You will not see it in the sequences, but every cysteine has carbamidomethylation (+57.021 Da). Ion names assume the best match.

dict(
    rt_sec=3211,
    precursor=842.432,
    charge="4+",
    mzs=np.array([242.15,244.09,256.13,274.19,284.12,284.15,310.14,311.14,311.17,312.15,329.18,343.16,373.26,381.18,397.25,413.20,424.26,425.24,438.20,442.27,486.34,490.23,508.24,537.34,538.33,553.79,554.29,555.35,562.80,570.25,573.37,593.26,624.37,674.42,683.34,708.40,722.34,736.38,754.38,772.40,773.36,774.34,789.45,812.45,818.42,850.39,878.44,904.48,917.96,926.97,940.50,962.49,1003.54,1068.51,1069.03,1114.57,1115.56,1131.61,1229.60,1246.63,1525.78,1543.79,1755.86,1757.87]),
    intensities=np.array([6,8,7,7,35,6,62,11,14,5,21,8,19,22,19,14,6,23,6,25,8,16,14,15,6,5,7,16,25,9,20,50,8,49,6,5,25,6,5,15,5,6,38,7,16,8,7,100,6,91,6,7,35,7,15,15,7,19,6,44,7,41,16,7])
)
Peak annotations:
y2 +VR	274.19
y3 +V	373.26
y4 +I	486.34
y5 +S	573.37
y6 +T	674.42
y7 +D	789.45
y8 +D	904.48
y9 +V	1003.54
y10 +Q	1131.61
y11 +D	1246.63
y14 +PTV	1543.79
y14^2+	772.40
y16 +PD	1755.86
y16^2+	878.44
y17^2+ +P	926.97
y18^2+ +A	962.49
y20^2+ +PD	1068.51
b3 +QSL	329.18
b4 +I	442.27
b5 +L	555.35
y10-NH3	1114.57
y11-NH3	1229.60
y14-H2O	1525.78
y17-H2O^2+	917.96
b3-H2O	311.17
b3-NH3	312.15
b4-H2O	424.26
b4-NH3	425.24
b5-H2O	537.34
b6-H2O	624.37
b8-H2O	812.45
b9-H2O	940.50
int DQ	244.09
int APD	284.12
int PPD	310.14
int VDQ	343.16
int PDAP	381.18
int DPTV	413.20
int PPDPT	508.24
int PDAPPD	593.26
Call: QSLILSTSQTTAPDAPPDPTVDQVDDTSIVVR
Certainty: 99%
Alternative assignments: none
Chemical formula: C143H236N38O55
Calculated mass: 3365.6838 Da
Bond coverage: 18 of 31
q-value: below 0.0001
Source protein: Fibronectin (Fn1, P11276)
Taxon: Mus musculus
Observed mass: 3365.699 Da

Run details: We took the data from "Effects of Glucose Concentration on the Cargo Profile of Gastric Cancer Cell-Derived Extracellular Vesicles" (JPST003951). Sample origin: Mus musculus. Recorded for this sample: strain: GAN-KP gastric cancer cells; material: extracellular vesicles from conditioned medium. Protein digestion was performed with trypsin. Spectra were acquired on Q Exactive.